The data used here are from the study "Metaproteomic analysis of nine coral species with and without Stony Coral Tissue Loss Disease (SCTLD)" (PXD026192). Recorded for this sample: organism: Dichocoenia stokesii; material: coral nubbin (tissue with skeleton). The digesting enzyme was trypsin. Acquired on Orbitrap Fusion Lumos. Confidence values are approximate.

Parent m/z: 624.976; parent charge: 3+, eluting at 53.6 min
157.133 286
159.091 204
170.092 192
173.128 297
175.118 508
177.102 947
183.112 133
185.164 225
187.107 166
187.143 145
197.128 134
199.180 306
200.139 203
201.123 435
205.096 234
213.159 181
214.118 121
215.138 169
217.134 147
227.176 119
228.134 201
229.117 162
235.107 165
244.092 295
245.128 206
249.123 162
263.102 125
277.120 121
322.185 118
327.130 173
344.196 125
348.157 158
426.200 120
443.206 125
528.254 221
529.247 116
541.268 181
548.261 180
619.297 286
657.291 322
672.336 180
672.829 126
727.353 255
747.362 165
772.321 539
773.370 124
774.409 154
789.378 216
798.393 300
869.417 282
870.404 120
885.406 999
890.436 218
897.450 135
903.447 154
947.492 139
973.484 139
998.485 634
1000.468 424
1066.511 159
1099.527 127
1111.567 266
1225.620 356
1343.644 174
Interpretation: GFDQTVNLILDESHER
Reliability: 99%
PTMs: none
Molecular formula: C80H125N23O29
Monoisotopic mass: 1871.9014 Da
Matched intensity: 36%
Cleavages seen: 9 of 15
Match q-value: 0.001
Neutral mass: 1871.906 Da
Peaks accounted for: 885.406 y7 | 177.102 a2 | 998.485 y8 | 772.321 y6 | 175.118 y1 | 1225.620 y10 | 657.291 y5 | 619.297 prec-NH3+++ | 1111.567 y9 | 205.096 b2 | 528.254 y4 | 443.206 y7++